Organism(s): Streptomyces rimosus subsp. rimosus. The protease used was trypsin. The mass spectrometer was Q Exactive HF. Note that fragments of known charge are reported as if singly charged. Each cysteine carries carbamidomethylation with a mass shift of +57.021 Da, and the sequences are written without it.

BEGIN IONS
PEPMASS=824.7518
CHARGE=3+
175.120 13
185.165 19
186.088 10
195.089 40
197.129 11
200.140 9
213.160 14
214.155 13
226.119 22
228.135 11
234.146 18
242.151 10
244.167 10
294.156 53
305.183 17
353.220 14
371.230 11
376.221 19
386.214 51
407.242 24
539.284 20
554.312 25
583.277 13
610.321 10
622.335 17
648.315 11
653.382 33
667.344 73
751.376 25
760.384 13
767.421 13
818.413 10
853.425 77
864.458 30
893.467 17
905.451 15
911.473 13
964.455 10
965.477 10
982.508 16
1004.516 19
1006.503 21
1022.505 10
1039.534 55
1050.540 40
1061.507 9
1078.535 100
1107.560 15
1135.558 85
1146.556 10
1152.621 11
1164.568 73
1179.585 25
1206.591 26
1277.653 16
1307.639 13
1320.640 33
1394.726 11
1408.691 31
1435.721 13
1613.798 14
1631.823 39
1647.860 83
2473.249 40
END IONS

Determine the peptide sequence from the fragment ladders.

For precursor m/z 824.7518 and charge 3+: neutral mass 2471.234 Da.

Reading the y ions from the C-terminus, with water plus a proton (19.018) as the start:
y2 234.146: +215.128 = a mass that would fit K + S
y3 305.183: +71.037 = A
y4 376.221: +71.038 = A
y5 539.284: +163.063 = Y
y6 610.321: +71.037 = A
y7 667.344: +57.023 = G
y8 853.425: +186.081 = W
y10 1078.535: +225.110 = a mass that would fit P + Q
y11 1135.558: +57.023 = G
y12 1206.591: +71.033 = A
y13 1320.640: +114.049 = N
What remains between the final y ion and the whole peptide (MH+)? 1151.60 = a stretch of undetermined residues

Series: b; read from: N-terminus; start: a proton (1.007):
b2 195.089: +194.082 = a mass that would fit G + H
b3 294.156: +99.067 = V
b4 407.242: +113.086 = L/I
b5 554.312: +147.070 = F
b6 653.382: +99.070 = V
b7 767.421: +114.039 = N
b9 911.473: +144.052 = a mass that would fit G + S
b10 982.508: +71.035 = A
b11 1039.534: +57.026 = G
b12 1152.621: +113.087 = L/I
b? 1394.726: +242.105 = a mass that would fit N + Q

The steps fix <194.082>VLFVN<144.052>AGLNAG<225.110>WGAYAA<215.128>, where a mass stands for residues that they leave open. L is written for L/I.

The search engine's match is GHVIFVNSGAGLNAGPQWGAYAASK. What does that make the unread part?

194.082 Da is GH, whose residues add up to 194.080.
144.052 Da is SG, whose residues add up to 144.053.
225.110 Da is PQ, whose residues add up to 225.111.
215.128 Da is SK, whose residues add up to 215.127.
Its calculated mass is 2471.235 Da, and the precursor gives 2471.234.

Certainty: 0.99
Annotation: 185.165 [VI-CO internal], 186.088 [NA internal], 195.089 [b2], 200.140 [LN-CO internal], 213.160 [VI internal], 226.119 [PQ internal], 228.135 [LN internal], 234.146 [y2], 242.151 [AGL internal], 294.156 [b3], 305.183 [y3], 376.221 [y4], 407.242 [b4], 539.284 [y5], 554.312 [b5], 610.321 [y6], 653.382 [b6], 667.344 [y7], 767.421 [b7], 853.425 [y8], 893.467 [b9-H2O], 911.473 [b9], 964.455 [y9-NH3], 965.477 [b10-NH3], 982.508 [b10], 1022.505 [b11-NH3], 1039.534 [b11], 1061.507 [y10-NH3], 1078.535 [y10], 1135.558 [y11], 1152.621 [b12], 1206.591 [y12], 1320.640 [y13], 1394.726 [b15]